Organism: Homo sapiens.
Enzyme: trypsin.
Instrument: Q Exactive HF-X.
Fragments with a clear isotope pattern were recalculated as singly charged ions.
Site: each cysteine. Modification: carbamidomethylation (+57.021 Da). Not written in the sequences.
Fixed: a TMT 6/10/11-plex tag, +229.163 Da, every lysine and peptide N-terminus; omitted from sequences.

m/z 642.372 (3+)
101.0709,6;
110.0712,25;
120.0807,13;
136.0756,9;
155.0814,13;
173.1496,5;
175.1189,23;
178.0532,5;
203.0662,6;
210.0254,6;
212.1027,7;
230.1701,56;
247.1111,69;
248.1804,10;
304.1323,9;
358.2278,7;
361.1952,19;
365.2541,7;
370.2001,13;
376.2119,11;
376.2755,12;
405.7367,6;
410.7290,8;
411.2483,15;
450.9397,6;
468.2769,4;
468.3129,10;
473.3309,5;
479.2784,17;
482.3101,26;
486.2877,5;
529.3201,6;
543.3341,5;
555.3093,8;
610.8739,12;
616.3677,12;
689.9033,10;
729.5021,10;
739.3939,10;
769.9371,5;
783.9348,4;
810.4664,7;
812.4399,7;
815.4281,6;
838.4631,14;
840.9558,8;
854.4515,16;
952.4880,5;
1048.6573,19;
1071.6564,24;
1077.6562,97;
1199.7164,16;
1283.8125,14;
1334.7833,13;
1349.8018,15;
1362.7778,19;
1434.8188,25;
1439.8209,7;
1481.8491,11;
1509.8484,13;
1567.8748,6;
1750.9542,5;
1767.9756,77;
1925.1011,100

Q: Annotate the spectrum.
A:
101.0709 Q immonium
120.0807 F immonium
136.0756 Y immonium
175.1189 y1
230.1701 whole tag
358.2278 b1
468.2769 b2-H2O
486.2877 b2
854.4515 y6
1071.6564 b5
1199.7164 b6
1334.7833 a7
1362.7778 b7
1439.8209 y9
1481.8491 a8
1509.8484 b8
1567.8748 y10
1925.1011 prec

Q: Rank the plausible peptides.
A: QQLKDQYFLQR
Confidence: near certain, 99%
Could also be: -

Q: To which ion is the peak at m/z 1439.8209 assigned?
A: That peak, m/z 1439.8209, is y9: the last 9 residues (LKDQYFLQR), charge 1+.